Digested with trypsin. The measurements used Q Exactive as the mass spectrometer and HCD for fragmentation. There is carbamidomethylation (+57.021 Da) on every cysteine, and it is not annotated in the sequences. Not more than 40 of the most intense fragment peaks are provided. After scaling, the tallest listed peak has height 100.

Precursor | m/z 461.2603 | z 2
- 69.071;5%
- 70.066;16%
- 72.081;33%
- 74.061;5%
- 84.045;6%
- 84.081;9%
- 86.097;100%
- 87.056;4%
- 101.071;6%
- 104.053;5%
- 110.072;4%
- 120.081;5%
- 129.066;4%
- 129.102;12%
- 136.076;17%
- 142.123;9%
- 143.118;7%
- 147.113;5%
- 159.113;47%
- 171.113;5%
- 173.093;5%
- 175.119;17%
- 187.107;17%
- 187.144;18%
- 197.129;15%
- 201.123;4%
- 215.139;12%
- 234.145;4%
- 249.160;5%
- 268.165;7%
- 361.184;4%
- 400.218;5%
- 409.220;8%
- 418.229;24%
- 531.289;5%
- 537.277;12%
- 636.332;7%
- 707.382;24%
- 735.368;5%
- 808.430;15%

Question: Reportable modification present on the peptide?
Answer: The answer is no.

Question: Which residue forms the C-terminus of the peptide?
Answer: R, arginine.

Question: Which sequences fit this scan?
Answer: ITAVQYAR
Reliability: 99%

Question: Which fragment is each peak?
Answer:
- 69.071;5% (?)
- 70.066;16% (?)
- 72.081;33% (immonium V)
- 74.061;5% (immonium T)
- 84.045;6% (immonium Q-NH3)
- 84.081;9% (?)
- 86.097;100% (immonium L/I)
- 87.056;4% (?)
- 101.071;6% (immonium Q)
- 104.053;5% (?)
- 110.072;4% (?)
- 120.081;5% (?)
- 129.066;4% (?)
- 129.102;12% (?)
- 136.076;17% (immonium Y)
- 142.123;9% (?)
- 143.118;7% (internal AV-CO)
- 147.113;5% (?)
- 159.113;47% (?)
- 171.113;5% (internal AV)
- 173.093;5% (internal TA)
- 175.119;17% (y1)
- 187.107;17% (?)
- 187.144;18% (a2)
- 197.129;15% (b2-H2O)
- 201.123;4% (?)
- 215.139;12% (b2)
- 234.145;4% (?)
- 249.160;5% (?)
- 268.165;7% (b3-H2O)
- 361.184;4% (?)
- 400.218;5% (internal TAVQ)
- 409.220;8% (y3)
- 418.229;24% (?)
- 531.289;5% (?)
- 537.277;12% (y4)
- 636.332;7% (?)
- 707.382;24% (y6)
- 735.368;5% (?)
- 808.430;15% (y7)

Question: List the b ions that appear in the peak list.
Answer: b2.

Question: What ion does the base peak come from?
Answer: What appears at m/z 86.097 is immonium L/I, namely the immonium ion of leucine or isoleucine.

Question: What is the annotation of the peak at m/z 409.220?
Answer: m/z 409.220 corresponds to y3, i.e. the last 3 residues (YAR), charge 1+.